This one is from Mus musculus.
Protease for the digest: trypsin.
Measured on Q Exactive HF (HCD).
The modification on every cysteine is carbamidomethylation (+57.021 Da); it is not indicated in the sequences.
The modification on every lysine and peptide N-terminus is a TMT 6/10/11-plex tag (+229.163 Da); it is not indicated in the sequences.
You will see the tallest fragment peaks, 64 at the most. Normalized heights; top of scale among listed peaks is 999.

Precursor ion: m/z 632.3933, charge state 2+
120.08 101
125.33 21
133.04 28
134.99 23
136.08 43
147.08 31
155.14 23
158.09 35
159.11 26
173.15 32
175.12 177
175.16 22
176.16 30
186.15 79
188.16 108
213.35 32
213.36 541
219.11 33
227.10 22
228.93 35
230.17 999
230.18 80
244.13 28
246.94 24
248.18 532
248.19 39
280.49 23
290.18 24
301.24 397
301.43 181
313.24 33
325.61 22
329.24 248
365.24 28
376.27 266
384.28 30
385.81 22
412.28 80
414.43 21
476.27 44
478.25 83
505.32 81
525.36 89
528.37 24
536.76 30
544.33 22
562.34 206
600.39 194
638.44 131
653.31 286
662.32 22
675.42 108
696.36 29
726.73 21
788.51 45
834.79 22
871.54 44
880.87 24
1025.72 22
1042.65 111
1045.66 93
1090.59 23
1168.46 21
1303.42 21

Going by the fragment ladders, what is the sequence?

Since the precursor at m/z 632.3933 has charge 2+, its neutral mass is 1262.772 Da.

y series, read from the C-terminus, starting from water plus a proton (19.018):
y1 376.27: +357.25 = K(+229.16)
y2 505.32: +129.05 = E
y3 562.34: +57.02 = G
y4 675.42: +113.08 = L/I
y5 788.51: +113.09 = L/I
Gap between the last y ion and the whole peptide (MH+): 475.27 = a gap, perhaps M(+15.99) + V, after taking off the terminal +229.16

For the b series, read from the N-terminus and start from a proton (1.007):
b1 329.24: +328.23 = V with the terminal +229.16
b2 476.27: +147.03 = M(+15.99)

The matched peptide is VM[Oxidation]LIGEK, calculated mass 1262.767 Da. The ladders do not distinguish L from I.

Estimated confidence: 99%
Interpreted peaks: {"cleaved tag": 230.17, "a1": 301.24, "b1": 329.24, "y1": 376.27, "b2-64": 412.28, "b2": 476.27, "y2": 505.32, "b3-64": 525.36, "y3-18": 544.33, "y3": 562.34, "p-64^2": 600.39, "b4-64": 638.44, "y4": 675.42, "y5": 788.51, "y6-64": 871.54}